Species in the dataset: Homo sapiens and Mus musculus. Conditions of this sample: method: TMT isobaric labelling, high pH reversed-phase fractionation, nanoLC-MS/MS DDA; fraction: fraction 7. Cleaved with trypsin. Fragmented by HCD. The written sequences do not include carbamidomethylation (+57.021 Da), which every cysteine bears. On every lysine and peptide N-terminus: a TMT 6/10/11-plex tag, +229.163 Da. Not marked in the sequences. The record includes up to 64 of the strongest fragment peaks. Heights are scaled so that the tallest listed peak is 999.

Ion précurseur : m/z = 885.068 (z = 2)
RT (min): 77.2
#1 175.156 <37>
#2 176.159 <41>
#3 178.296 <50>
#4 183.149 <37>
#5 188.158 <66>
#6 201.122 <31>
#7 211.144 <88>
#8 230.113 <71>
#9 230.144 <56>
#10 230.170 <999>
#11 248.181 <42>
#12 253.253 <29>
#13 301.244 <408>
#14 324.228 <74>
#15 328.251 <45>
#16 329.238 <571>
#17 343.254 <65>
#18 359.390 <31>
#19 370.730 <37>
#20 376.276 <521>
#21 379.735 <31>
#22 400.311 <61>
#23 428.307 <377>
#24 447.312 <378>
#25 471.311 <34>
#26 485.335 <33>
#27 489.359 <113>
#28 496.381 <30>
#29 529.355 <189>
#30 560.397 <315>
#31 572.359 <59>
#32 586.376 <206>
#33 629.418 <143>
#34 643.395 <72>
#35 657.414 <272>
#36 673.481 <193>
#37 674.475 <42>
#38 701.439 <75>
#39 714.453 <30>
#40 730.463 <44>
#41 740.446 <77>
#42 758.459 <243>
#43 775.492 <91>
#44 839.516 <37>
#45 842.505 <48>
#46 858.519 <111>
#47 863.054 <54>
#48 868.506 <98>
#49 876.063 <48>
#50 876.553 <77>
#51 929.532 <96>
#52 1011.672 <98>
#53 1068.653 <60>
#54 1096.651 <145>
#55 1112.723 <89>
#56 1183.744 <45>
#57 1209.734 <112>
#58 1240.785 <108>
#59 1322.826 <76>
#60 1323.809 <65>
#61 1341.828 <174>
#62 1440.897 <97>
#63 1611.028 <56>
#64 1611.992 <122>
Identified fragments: 183.149 -> int(PL-CO), 201.122 -> int(VT), 211.144 -> int(PL), 230.113 -> int(TQ), 230.170 -> whole tag, 301.244 -> a1, 324.228 -> int(PLL), 329.238 -> b1, 376.276 -> y1, 400.311 -> a2, 428.307 -> b2, 447.312 -> y2, 529.355 -> b3, 560.397 -> y3, 586.376 -> b4, 629.418 -> a5, 657.414 -> b5, 673.481 -> y4, 730.463 -> a6, 740.446 -> b6-H2O, 758.459 -> b6, 868.506 -> b7-H2O, 876.063 -> prec-H2O(2+), 876.553 -> prec-NH3(2+), 1011.672 -> y7, 1068.653 -> a9, 1096.651 -> b9, 1112.723 -> y8, 1209.734 -> b10, 1240.785 -> y10, 1322.826 -> b11, 1323.809 -> y11-H2O, 1341.828 -> y11, 1440.897 -> y12
Peptide call: VVTGATQPLLLAK (0.99)
Modified residues: only the fixed ones
Elemental formula: C76[13C]8H147N17[15N]2O21
Theoretical neutral mass: 1768.1228 Da
From protein: Zinc finger homeobox protein 4 (Zfhx4, Q9JJN2)
Location: 1153-1165
Organism: Mus musculus
Precursor neutral mass: 1768.121 Da